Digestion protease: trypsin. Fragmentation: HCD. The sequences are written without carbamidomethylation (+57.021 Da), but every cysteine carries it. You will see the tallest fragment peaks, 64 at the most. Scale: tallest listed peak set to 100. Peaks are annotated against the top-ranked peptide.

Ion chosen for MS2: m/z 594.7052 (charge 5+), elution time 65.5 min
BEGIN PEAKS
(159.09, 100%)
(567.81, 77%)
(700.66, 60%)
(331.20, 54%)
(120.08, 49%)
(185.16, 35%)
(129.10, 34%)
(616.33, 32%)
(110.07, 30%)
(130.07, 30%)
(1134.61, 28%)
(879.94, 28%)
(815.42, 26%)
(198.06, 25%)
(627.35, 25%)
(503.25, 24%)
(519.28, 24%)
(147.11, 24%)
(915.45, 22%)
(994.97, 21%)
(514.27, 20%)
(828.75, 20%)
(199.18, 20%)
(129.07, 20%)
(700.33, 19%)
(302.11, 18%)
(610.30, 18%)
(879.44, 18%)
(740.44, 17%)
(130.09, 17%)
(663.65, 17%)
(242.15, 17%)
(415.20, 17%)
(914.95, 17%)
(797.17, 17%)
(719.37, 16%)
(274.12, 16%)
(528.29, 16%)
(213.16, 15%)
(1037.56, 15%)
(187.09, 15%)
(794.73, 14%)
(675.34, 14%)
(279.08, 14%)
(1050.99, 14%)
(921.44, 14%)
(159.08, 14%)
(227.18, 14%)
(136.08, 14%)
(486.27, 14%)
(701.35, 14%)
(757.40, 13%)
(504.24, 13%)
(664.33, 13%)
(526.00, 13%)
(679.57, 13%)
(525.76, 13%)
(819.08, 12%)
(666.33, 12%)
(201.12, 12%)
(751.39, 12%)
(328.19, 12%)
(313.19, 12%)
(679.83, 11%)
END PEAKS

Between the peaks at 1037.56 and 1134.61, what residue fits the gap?
Measured gap 97.05 versus residue mass 97.05: a match to proline (P).

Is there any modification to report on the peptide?
No, none.

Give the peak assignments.
159.09 = imm(W) | 567.81 = y10²⁺ | 120.08 = imm(F) | 185.16 = a2 | 129.10 = y1-H2O | 616.33 = int PPGRAH | 110.07 = imm(H) | 1134.61 = y10 | 879.94 = y15²⁺+i | 627.35 = b5 | 519.28 = y9²⁺ | 147.11 = y1 | 915.45 = y16²⁺+i | 994.97 = y17²⁺ | 514.27 = b4 | 199.18 = int II-CO | 302.11 = int DW | 610.30 = y16³⁺ | 879.44 = y15²⁺ | 740.44 = b6 | 130.09 = y1-NH3 | 663.65 = y17³⁺ | 242.15 = int LQ | 415.20 = int DWI | 914.95 = y16²⁺ | 213.16 = b2 | 1037.56 = y9 | 227.18 = int II | 486.27 = a4 | 757.40 = y13²⁺ | 328.19 = b3

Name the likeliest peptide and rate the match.
LVDWIILQCAEDIEHPPPGRAHFQK
Chance of being right: 0.99
Competing matches: none in contention

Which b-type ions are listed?
b2, b3, b4, b5 and b6.